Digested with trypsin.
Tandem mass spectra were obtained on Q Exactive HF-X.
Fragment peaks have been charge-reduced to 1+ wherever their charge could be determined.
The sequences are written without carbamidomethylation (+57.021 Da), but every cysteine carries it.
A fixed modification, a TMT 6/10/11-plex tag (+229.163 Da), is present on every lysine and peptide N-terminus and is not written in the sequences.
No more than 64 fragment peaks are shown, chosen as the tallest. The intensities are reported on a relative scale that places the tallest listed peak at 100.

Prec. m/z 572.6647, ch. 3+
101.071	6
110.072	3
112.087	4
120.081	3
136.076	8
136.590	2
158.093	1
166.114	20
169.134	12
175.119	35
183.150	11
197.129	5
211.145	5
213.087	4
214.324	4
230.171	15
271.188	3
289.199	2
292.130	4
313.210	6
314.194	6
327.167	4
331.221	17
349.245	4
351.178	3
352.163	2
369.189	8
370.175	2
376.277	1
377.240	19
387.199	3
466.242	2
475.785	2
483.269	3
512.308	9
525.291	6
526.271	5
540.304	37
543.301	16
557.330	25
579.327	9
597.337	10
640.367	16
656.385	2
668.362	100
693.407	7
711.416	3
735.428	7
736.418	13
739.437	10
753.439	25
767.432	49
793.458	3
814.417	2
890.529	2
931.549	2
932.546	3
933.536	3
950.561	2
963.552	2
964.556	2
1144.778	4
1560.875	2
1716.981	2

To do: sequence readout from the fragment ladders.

Precursor m/z 572.6647, charge 3+, neutral mass 1714.972 Da.

y-ion ladder, read starting at the C-terminus, from H2O plus a proton (19.018):
y1 175.119: +156.101 = R
y2 331.221: +156.102 = R
y4 543.301: +212.080 = perhaps D + P (order unknown)
y5 656.385: +113.084 = L/I
y6 753.439: +97.054 = P
Going from the last y ion to the whole peptide (MH+): 962.54 = a gap of unknown composition

Here is the b series, read from the N-terminus and starting from a proton (1.007):
b1 377.240: +376.233 = F with the terminal +229.16
b2 540.304: +163.064 = Y
b3 668.362: +128.058 = Q
b4 767.432: +99.070 = V
b6 963.552: +196.120 = perhaps P + V (order unknown)

Result: FYQV[196.120]PL[212.080]RR, incomplete where a mass is shown. I and L are not distinguished.

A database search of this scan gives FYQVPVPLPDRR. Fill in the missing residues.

PV weighs 196.121, for the gap of 196.120.
PD weighs 212.080, for the gap of 212.080.
The whole peptide comes to 1714.972 Da, against 1714.972 measured.

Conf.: 99%
Fragment ions: 101.071: immonium Q, 112.087: immonium R-NH3, 120.081: immonium F, 136.076: immonium Y, 158.093: y1-NH3+, 166.114: y2++, 169.134: internal-VP-CO, 175.119: y1+, 183.150: internal-PL-CO, 197.129: internal-VP, 211.145: internal-PL, 213.087: internal-PD, 230.171: whole tag, 292.130: internal-YQ, 313.210: y2-H2O+, 314.194: y2-NH3+, 331.221: y2+, 349.245: a1+, 369.189: internal-PDR, 377.240: b1+, 512.308: a2+, 525.291: y4-H2O+, 526.271: y4-NH3+, 540.304: b2+, 543.301: y4+, 579.327: internal-PLPDR, 640.367: a3+, 656.385: y5+, 668.362: b3+, 735.428: y6-H2O+, 736.418: y6-NH3+, 739.437: a4+, 753.439: y6+, 767.432: b4+, 931.549: y8-H2O+, 963.552: b6+